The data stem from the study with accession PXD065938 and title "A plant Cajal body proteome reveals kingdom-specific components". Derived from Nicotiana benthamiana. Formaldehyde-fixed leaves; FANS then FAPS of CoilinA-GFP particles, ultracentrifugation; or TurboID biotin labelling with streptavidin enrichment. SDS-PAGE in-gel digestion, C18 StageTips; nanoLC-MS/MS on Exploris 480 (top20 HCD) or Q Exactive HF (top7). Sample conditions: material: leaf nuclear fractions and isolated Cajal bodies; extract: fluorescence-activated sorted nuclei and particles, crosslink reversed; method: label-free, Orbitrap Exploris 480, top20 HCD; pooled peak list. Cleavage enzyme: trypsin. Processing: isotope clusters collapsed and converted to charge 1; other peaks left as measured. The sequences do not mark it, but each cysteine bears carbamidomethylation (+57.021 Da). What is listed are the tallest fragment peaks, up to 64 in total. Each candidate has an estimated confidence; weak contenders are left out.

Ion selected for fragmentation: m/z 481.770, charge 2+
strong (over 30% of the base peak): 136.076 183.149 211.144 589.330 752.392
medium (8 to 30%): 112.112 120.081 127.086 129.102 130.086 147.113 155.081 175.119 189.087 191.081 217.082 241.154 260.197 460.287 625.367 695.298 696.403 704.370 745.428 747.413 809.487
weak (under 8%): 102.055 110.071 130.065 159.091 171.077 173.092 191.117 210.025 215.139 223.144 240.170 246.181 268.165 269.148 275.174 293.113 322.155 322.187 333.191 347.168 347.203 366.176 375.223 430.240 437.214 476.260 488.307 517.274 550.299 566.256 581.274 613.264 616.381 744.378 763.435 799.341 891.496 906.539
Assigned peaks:
175.119,y1+ +R
347.203,y3+ +AT
460.287,y4+ +I
589.330,y5+ +E
752.392,y6+ +Y
211.144,b2+ +[Delta:H(2)C(2)]-AL
183.149,a2+
155.081,AT-H2O internal
173.092,AT internal
293.113,YE internal
102.055,imm E
136.076,imm Y
Best candidate: [Delta:H(2)C(2)]-ALYEIATR - fair, 65%; alternatively other - speculative, 35%